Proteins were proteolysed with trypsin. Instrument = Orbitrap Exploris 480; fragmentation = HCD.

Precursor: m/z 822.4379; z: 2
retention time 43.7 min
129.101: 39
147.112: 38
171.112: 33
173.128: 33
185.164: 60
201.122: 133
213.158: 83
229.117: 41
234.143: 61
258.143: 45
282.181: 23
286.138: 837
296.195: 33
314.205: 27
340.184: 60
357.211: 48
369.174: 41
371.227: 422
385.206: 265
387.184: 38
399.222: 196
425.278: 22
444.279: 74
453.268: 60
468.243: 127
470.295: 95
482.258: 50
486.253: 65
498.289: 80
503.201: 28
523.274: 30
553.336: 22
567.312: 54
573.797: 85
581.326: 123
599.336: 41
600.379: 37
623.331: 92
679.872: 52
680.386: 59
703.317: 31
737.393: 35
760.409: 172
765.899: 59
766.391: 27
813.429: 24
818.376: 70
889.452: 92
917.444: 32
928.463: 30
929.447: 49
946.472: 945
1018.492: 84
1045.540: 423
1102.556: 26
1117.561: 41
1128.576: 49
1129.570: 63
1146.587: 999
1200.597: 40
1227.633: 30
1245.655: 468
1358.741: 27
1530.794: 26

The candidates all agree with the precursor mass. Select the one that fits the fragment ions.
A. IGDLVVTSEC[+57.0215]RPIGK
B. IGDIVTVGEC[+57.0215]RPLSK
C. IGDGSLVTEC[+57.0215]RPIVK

Answer B: IGDIVTVGEC[+57.0215]RPLSK.

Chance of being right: 0.99
Marked peaks:
- y1-18, 129.101
- y1, 147.112
- b2, 171.112
- internal VT-28, 173.128
- internal IV-28, 185.164
- internal VT, 201.122
- internal IV, 213.158
- internal DI, 229.117
- y2, 234.143
- a3, 258.143
- b3, 286.138
- internal IVT-18, 296.195
- internal IVT, 314.205
- internal VTVG, 357.211
- a4, 371.227
- internal GDIV, 385.206
- internal TVGE, 387.184
- b4, 399.222
- y4, 444.279
- a5, 470.295
- b5, 498.289
- internal GEC[+57.0215]R, 503.201
- y9^2+, 523.274
- y10^2+, 573.797
- b6-18, 581.326
- b6, 599.336
- y5, 600.379
- y11^2+, 623.331
- y12^2+, 679.872
- y13^2+, 737.393
- y6, 760.409
- y14^2+, 765.899
- p-18^2+, 813.429
- y7, 889.452
- y8-18, 928.463
- y8-17, 929.447
- y8, 946.472
- y9, 1045.540
- y10-18, 1128.576
- y10-17, 1129.570
- y10, 1146.587
- b11, 1200.597
- y11-18, 1227.633
- y11, 1245.655
- y12, 1358.741
- y14, 1530.794